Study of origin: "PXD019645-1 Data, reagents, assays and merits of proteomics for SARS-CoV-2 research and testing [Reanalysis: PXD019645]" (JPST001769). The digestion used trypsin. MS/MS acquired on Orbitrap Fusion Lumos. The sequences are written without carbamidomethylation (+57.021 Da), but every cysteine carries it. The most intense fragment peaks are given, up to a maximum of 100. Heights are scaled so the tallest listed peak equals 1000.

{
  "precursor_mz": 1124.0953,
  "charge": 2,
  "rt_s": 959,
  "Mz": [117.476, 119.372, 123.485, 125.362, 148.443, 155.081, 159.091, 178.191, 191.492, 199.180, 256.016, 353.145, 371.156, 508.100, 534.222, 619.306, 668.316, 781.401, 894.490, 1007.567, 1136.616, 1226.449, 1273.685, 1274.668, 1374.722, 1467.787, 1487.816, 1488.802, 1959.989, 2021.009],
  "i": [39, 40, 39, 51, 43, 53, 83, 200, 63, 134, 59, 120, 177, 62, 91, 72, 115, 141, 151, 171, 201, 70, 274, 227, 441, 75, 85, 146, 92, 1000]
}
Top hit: LLPGSEYLTHELLLSCVFR
Match confidence: 99%
PTMs: only the fixed ones; Molecular formula: C103H163N25O29S; Calculated monoisotopic mass: 2246.1769 Da; Precursor error: -0.4 ppm; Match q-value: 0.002; Observed mass: 2246.176 Da; Stretches of unproven order: P3-Y7, S15-R19
Peak assignments: 668.32 [y5+], 781.40 [y6+], 894.49 [y7+], 1007.57 [y8+], 1136.62 [y9+], 1273.69 [y10+], 1374.72 [y11+], 1487.82 [y12+], 2021.01 [y17+], 199.18 [a2+], 155.08 [int PG], 371.16 [int PGSE], 534.22 [int PGSEY]